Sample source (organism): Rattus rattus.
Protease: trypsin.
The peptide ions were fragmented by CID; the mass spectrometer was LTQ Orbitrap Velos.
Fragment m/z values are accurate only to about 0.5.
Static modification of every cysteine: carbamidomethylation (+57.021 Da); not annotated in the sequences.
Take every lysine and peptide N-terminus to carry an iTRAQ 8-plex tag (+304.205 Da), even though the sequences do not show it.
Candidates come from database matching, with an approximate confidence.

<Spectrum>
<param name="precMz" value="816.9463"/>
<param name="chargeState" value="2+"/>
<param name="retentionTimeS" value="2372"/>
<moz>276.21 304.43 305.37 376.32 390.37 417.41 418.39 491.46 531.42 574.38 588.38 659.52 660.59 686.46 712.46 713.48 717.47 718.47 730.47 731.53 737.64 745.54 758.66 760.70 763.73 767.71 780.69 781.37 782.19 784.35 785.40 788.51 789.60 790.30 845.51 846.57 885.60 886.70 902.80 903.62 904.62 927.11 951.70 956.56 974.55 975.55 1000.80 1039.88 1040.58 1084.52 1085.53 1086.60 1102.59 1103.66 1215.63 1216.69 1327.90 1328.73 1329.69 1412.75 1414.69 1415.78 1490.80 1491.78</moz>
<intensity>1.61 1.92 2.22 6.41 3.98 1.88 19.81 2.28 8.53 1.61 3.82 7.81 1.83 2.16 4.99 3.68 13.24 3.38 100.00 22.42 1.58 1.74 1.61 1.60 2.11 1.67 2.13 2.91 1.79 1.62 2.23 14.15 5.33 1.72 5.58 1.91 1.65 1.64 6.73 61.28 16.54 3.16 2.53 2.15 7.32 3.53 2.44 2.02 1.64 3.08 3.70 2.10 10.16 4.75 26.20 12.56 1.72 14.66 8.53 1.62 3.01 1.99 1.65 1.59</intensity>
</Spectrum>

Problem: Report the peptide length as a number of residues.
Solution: The peptide is 12 residues long.

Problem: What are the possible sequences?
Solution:
1. ILQEDPTNTAAR | 0.99

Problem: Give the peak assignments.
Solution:
730.47	y7
903.62	b5
1215.63	y11
731.53	y7+i
418.39	b1 or y4
904.62	b5+i
788.51	b4
1216.69	y11+i
1102.59	y10
531.42	b2
659.52	b3
974.55	y9
845.51	y8
789.60	b4+i
712.46	y7-H2O
1103.66	y10+i
390.37	a1
1085.53	y10-NH3
975.55	y9+i
1000.80	b6
956.56	y9-H2O
1086.60	y10-NH3+i
846.57	y8+i
660.59	b3+i
885.60	b5-H2O

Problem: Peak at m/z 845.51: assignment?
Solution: mz=845.51; ion=y8; description=the last 8 residues (DPTNTAAR), charge 1+

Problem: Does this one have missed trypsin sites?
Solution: None.

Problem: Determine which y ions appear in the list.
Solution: y7, y8, y9, y10 and y11.

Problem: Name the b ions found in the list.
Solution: b2, b3, b4, b5 and b6.